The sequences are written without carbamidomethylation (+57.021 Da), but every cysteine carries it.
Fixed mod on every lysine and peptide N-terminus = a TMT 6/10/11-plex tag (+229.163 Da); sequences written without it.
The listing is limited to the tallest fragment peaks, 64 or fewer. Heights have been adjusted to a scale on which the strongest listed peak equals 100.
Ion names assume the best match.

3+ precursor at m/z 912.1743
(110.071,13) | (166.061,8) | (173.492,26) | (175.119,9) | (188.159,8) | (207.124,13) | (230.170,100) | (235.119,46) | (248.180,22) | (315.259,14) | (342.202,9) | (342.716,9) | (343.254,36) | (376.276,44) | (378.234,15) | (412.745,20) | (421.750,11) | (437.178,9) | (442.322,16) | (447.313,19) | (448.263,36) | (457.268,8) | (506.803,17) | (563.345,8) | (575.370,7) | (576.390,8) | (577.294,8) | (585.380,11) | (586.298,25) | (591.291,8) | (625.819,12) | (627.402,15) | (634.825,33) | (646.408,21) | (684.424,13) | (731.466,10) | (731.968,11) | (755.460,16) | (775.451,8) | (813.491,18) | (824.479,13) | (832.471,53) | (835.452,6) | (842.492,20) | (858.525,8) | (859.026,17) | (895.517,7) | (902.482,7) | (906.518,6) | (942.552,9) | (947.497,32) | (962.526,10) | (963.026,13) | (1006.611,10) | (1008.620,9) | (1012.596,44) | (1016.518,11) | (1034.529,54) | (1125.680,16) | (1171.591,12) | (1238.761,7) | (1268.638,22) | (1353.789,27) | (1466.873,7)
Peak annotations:
mz,ion
230.170,cleaved tag
1034.529,y8
832.471,y6
235.119,int PH
376.276,y1
1012.596,b9
343.254,b1
634.825,y10++
947.497,y7
1353.789,b12
586.298,y9++
1268.638,y10
646.408,y4
842.492,b7
447.313,y2
755.460,b6
442.322,b2
1125.680,b10
627.402,b4
315.259,a1
110.071,immonium H
824.479,b7-H2O
684.424,b5
207.124,int PH-CO
625.819,y10-H2O++
1171.591,y9
1016.518,y8-H2O
437.178,int PHSD
342.202,int LLD
577.294,y9-H2O++
775.451,y5
575.370,y3
1466.873,b13
1238.761,b11
895.517,b8-H2O
Candidate sequences:
1. LVGQGASAVLLDLPHSDGEAQAK (99%)
Theoretical neutral mass: 2733.5067 Da | Mass error: -2.1 ppm | Share of listed intensity explained: 69% | From protein: 3-hydroxyacyl-CoA dehydrogenase type-2 (HSD17B10, A0A8D1WB63) | Position in protein: 62-84 | Species: Sus scrofa | Measured neutral mass: 2733.501 Da | Stretches of unproven order: G3-Q4, A8-V9

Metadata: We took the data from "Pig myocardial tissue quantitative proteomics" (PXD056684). Derived from Sus scrofa domesticus. Conditions of this sample: strain: Large White; material: myocardial tissue. Digestion: trypsin. Note that the data were acquired on Orbitrap Fusion with HCD fragmentation.